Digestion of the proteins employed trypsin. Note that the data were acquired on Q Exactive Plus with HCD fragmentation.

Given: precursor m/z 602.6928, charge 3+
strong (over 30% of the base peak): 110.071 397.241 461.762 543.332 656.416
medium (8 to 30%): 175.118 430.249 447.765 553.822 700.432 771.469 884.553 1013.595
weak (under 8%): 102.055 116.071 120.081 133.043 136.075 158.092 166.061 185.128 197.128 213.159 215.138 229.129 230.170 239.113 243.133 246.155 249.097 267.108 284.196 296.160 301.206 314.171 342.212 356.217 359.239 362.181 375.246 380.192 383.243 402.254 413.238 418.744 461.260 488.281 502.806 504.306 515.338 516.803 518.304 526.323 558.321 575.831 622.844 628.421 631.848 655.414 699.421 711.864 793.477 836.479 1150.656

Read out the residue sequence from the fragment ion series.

Precursor: m/z 602.6928; charge: 3+; neutral mass: 1805.057 Da.

The y series goes from the C-terminus, and its starting value is water plus a proton (19.018):
y1 175.118: +156.100 = R
y2 246.155: +71.037 = A
y3 359.239: +113.084 = L/I
y4 488.281: +129.042 = E
y6 700.432: +212.151 = possibly L/I + V (order not shown)
y7 771.469: +71.037 = A
y8 884.553: +113.084 = L/I
y9 1013.595: +129.042 = E
y10 1150.656: +137.061 = H
Difference between MH+ and the last y ion: 655.41 = a gap, not read here

b series | from N-terminus | start H+ (1.007):
b1 301.206: +300.199 = A with the terminal +229.16
b2 430.249: +129.043 = E
b3 543.332: +113.083 = L/I
b4 656.416: +113.084 = L/I
b5 793.477: +137.061 = H

These singly charged ions give only part of the sequence: [TMT6plex]-AELLHELA{212.151}ELAR. L stands for leucine or isoleucine, which have the same mass.

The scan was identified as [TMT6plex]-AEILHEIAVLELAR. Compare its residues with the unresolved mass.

The gap of 212.151 is VL, calculated 212.152.
Peptide mass: 1805.061 Da (calculated).

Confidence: 99%
Assignments: [(175.12, "y1"), (246.16, "y2"), (359.24, "y3"), (488.28, "y4"), (700.43, "y6"), (771.47, "y7"), (884.55, "y8"), (1013.60, "y9"), (1150.66, "y10"), (575.83, "y10²⁺"), (301.21, "b1"), (430.25, "b2"), (543.33, "b3"), (656.42, "b4"), (793.48, "b5"), (397.24, "b5²⁺"), (461.76, "b6²⁺"), (518.30, "b7²⁺"), (553.82, "b8²⁺"), (158.09, "y1-NH3"), (229.13, "y2-NH3"), (342.21, "y3-NH3"), (402.25, "a2"), (515.34, "a3"), (628.42, "a4"), (185.13, "internal IA"), (213.16, "internal VL"), (215.14, "internal EI-CO"), (239.11, "internal HE-CO"), (243.13, "internal EI"), (249.10, "internal HE-H2O"), (267.11, "internal HE"), (284.20, "internal IAV"), (296.16, "internal EIA-H2O"), (314.17, "internal EIA"), (356.22, "internal EIL"), (362.18, "internal LHE-H2O"), (380.19, "internal LHE"), (413.24, "internal EIAV"), (102.06, "imm. E"), (110.07, "imm. H"), (230.17, "cleaved tag")]